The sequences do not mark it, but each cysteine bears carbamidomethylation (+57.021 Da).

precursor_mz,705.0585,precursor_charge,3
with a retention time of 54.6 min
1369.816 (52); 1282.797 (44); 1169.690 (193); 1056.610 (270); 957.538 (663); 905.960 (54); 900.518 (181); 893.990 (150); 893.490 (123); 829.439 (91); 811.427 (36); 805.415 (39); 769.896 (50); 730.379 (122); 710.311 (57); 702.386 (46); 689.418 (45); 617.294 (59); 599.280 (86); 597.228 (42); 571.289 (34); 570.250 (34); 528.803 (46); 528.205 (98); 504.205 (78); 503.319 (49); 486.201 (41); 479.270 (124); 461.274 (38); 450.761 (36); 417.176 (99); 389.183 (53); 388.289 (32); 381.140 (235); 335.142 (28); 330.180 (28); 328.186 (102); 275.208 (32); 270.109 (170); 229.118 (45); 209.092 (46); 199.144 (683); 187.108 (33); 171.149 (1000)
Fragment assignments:
mz,ion
275.21,y2
388.29,y3
503.32,y4
689.42,y6
900.52,y8
450.76,y8++
957.54,y9
479.27,y9++
1056.61,y10
528.80,y10++
1169.69,y11
1369.82,y13
893.49,y17++
199.14,b2
328.19,b3
171.15,a2
187.11,internal SV
229.12,internal VE
270.11,internal PGD
417.18,internal PGDF
461.27,internal FSIL
617.29,internal PGDFSI
893.99,y17++ M+1
Match: VVEPGDFSILVGPNSVDLKK
Match probability: 0.99
Close rivals: none found
Elemental formula: C96H157N23O30
Matched intensity: 76%
From protein: beta-glucosidase (CCNA_03149, A0A0H3CBJ4)
Protein's organism: Caulobacter vibrioides
Measured neutral mass: 2112.154 Da
Residues the ladder does not order: P4-F7, S8-I9, P13-N14, S15-V16

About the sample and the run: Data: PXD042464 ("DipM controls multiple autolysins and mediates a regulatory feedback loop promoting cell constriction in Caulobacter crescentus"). Sample: Caulobacter vibrioides. Proteolysis was carried out with trypsin. Note that the data were acquired on Q Exactive Plus with HCD fragmentation.